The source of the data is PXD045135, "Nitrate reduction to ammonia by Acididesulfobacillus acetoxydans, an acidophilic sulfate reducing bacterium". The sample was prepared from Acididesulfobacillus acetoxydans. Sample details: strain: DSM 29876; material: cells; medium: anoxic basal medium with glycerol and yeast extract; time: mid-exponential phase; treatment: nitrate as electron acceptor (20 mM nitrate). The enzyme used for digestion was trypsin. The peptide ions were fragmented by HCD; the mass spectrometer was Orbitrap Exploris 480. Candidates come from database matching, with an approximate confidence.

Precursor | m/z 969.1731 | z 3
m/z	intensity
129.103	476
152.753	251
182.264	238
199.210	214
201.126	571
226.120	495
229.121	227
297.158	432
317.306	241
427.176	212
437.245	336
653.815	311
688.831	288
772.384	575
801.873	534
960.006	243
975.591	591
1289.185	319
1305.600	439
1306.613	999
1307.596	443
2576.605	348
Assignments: y6 = 772.384; y11 = 1305.600; y12++ +A = 688.831; b2 +DL = 229.121; y1-H2O = 129.103; a2 = 201.126; internal PQA = 297.158
Likeliest peptide: DLTPPEIALLAGLPQAPSAYDPYMHPK (prob. 60%) / something unlisted (prob. 40%)
Observed mass: 2904.497 Da